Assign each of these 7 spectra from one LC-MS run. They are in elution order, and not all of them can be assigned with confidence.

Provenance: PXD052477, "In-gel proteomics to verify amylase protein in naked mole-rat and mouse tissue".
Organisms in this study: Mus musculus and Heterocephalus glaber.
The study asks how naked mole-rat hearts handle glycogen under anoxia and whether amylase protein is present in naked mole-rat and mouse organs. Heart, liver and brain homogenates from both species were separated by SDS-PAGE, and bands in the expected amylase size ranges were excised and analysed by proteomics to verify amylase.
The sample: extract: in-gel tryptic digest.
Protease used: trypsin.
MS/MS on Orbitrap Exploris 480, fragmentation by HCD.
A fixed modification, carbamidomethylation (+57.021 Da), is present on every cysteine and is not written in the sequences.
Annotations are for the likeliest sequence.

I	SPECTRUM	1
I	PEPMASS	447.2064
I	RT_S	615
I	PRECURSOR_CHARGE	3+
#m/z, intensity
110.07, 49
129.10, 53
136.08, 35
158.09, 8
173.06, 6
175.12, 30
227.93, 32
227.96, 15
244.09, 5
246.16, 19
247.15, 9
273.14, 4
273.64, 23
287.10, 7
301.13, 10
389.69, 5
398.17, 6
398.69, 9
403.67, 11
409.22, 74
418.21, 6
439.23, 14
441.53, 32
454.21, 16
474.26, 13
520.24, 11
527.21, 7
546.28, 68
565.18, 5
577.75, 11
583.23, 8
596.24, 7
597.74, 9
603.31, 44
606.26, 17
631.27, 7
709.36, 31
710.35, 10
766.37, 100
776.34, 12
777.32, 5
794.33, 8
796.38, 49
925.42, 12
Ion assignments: y3 at 409.22; y4 at 546.28; immonium H at 110.07; y6 at 796.38; immonium Y at 136.08; prec-NH3+++ at 441.53; y1 at 175.12; y4++ at 273.64; y2 at 246.16; y10++ at 606.26; y7-H2O++ at 454.21; y7 at 925.42; y8++ at 520.24; y9++ at 577.75; internal YH at 301.13; y6++ at 398.69; y10-NH3++ at 597.74; b7 at 794.33; y1-NH3 at 158.09; internal GN(+0.98)N at 287.10; b5-NH3 at 527.21; b6 at 631.27; internal GN(+0.98) at 173.06; b4-NH3 at 398.17; internal NE at 244.09; b7-NH3 at 777.32; y6-H2O++ at 389.69; internal YH-CO at 273.14
Best hit: KGN(+0.98)NESYHYAR (probable); alternatively KGNN(+0.98)ESYHYAR (outside chance)

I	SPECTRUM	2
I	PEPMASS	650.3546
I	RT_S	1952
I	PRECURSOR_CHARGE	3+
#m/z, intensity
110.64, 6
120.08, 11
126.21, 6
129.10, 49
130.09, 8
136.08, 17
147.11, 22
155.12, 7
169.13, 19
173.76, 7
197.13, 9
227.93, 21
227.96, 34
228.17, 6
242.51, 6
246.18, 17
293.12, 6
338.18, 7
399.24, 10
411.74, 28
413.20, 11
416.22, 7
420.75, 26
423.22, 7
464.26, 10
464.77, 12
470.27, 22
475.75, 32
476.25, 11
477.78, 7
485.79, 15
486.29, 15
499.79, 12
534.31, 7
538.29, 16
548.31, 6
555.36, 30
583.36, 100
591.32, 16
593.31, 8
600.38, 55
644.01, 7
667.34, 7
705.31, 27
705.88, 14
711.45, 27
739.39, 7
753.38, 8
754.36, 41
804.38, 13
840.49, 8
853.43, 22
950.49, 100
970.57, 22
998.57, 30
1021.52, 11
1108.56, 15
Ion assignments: b5 at 583.36; y8 at 950.49; y1-H2O at 129.10; y6 at 754.36; y8++ at 475.75; a5 at 555.36; b9 at 998.57; b7-H2O++ at 411.74; b6 at 711.45; internal PVSEYQ(+0.98) at 705.31; b7++ at 420.75; y7 at 853.43; y1 at 147.11; b4 at 470.27; a9 at 970.57; internal PV-CO at 169.13; immonium Y at 136.08; y2 at 246.18; y4 at 538.29; y10 at 1108.56; b13++ at 705.88; b9++ at 499.79; b8++ M+1 at 464.77; y9 at 1021.52; internal PVSE at 413.20; b8++ at 464.26; b3 at 399.24; internal PV at 197.13; y1-NH3 at 130.09; b7 at 840.49; prec-H2O+++ at 644.01; y5 at 667.34; b10++ at 548.31; y2-H2O at 228.17; internal EY at 293.12
Best hit: RLEALKESAPVSEYQ(+0.98)VK at M+1 (probable)

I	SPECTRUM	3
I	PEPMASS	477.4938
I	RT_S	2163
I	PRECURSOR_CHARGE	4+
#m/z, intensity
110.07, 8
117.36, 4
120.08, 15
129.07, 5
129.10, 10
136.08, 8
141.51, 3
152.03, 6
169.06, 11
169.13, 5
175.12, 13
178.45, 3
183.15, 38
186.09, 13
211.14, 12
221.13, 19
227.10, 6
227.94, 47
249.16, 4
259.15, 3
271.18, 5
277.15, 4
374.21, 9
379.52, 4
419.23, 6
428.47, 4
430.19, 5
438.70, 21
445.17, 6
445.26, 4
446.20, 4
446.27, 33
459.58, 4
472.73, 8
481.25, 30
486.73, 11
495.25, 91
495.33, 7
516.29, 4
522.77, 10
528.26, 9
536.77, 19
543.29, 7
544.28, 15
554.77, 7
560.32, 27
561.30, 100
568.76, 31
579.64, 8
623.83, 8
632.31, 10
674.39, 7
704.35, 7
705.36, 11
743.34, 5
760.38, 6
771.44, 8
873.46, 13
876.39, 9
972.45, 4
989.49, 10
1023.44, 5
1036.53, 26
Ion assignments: y5 at 561.30; b8++ at 495.25; internal PL-CO at 183.15; y4 at 446.27; b9++ at 568.76; b7++ at 438.70; y5-NH3 at 544.28; immonium F at 120.08; y1 at 175.12; internal PL at 211.14; b8-NH3++ at 486.73; b8 at 989.49; b7 at 876.39; immonium H at 110.07; y7 at 771.44; immonium Y at 136.08; y6 at 674.39; y5-H2O at 543.29; b7-NH3++ at 430.19; y2-NH3 at 271.18; b8-NH3 at 972.45; b9+++ at 379.52; y9++ at 516.29
Best hit: FKHENYGLM(+15.99)PLN(+0.98)GTLR (probable)

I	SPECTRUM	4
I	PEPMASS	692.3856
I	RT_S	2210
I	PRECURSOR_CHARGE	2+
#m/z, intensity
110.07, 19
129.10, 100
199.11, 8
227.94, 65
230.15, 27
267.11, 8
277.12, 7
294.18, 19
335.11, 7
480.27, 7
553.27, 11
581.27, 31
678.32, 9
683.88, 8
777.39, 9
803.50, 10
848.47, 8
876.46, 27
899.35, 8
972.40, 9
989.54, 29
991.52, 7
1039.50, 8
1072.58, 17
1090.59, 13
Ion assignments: b5 at 581.27; b9 at 989.54; b8 at 876.46; internal TK at 230.15; y2 at 294.18; immonium H at 110.07; b10-H2O at 1072.58; b10 at 1090.59; y7 at 803.50; b6 at 678.32; b7 at 777.39; prec-NH3++ at 683.88; internal EH at 267.11
Best hit: VSQEHPVVLTKF (secure)

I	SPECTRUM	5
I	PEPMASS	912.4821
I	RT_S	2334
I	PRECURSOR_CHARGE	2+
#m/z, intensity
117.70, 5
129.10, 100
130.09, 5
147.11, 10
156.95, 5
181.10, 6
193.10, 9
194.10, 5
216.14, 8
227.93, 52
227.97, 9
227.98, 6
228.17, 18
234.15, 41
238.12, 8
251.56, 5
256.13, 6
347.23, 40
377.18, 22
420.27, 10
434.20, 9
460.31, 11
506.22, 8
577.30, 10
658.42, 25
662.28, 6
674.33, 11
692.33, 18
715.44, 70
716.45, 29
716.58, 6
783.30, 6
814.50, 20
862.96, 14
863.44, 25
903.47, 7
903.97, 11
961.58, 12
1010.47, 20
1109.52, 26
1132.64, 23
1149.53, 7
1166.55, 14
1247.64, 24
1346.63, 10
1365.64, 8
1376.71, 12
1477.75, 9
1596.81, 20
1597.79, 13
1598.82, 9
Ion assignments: y1-H2O at 129.10; y7 at 715.44; y2 at 234.15; y3 at 347.23; b10 at 1109.52; y6 at 658.42; y11 at 1132.64; b9 at 1010.47; y15 at 1596.81; y8 at 814.50; b6 at 692.33; b2 at 228.17; y16++ at 862.96; b11 at 1166.55; y13 at 1376.71; y9 at 961.58; b6-H2O at 674.33; y4 at 460.31; prec-NH3++ at 903.97; b5 at 577.30; b13-H2O at 1346.63; y1 at 147.11; b14 at 1477.75; y2-H2O at 216.14; b11-NH3 at 1149.53; prec-H2O++ at 903.47; y1-NH3 at 130.09
Best hit: VKGYEN(+0.98)GNFVGPTIISK (secure)

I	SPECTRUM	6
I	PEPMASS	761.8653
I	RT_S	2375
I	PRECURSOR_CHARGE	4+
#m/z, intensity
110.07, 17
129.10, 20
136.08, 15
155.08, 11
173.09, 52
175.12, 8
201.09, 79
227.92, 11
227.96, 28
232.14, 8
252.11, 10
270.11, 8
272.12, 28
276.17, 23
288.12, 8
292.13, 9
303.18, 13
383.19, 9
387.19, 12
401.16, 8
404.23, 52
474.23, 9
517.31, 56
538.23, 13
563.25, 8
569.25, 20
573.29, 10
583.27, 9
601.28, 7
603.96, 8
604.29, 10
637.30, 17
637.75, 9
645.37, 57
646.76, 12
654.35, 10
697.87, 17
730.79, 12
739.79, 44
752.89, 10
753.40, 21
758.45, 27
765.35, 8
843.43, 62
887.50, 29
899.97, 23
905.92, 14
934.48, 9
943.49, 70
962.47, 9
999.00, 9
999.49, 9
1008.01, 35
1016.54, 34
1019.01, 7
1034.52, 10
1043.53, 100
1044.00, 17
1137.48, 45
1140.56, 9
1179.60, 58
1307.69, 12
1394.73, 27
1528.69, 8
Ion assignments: y17-H2O++ at 1043.53; y2 at 276.17; immonium H at 110.07; y5 at 637.30; b15++ at 905.92; y4 at 538.23; b15+++ at 604.29; b2 at 252.11; b16++ at 962.47; b19++ at 1140.56; y4-CH4SO at 474.23; y6 at 765.35; y1 at 175.12; b17++ at 1019.01
Best hit: HNLCGQ(+0.98)TEEEKIRVDILENQVM(+15.99)DTR (uncertain); alternatively HN(+0.98)LCGQTEEEKIRVDILENQVM(+15.99)DTR (outside chance)

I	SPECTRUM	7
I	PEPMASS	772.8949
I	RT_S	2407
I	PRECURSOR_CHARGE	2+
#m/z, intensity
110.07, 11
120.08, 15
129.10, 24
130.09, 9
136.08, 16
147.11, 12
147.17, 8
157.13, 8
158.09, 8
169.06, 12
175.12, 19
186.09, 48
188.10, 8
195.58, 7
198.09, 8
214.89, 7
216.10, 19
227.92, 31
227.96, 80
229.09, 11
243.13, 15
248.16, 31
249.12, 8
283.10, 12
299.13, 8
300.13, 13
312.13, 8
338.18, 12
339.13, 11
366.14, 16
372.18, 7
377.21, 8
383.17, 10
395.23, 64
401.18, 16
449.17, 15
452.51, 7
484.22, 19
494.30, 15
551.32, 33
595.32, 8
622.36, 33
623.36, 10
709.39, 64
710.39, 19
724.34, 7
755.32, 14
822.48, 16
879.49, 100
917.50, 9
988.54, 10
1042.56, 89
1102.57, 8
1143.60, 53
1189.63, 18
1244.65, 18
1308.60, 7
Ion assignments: y9 at 879.49; y10 at 1042.56; y3 at 395.23; y7 at 709.39; y11 at 1143.60; b2 at 186.09; y6 at 622.36; y5 at 551.32; y2 at 248.16; y1-H2O at 129.10; b5-H2O at 484.22; internal NT at 216.10; y12 at 1244.65; immonium Y at 136.08; b4 at 401.18; y8 at 822.48; y4 at 494.30; immonium F at 120.08; b3 at 300.13; y1 at 147.11; b3-NH3 at 283.10; b2-NH3 at 169.06; internal NN at 229.09; b4-H2O at 383.17; y1-NH3 at 130.09; internal NT-H2O at 198.09; y3-H2O at 377.21; internal NT-CO at 188.10; a2 at 158.09; internal FT at 249.12
Best hit: ANNTTYGLSAGVFTK at M+1 (secure)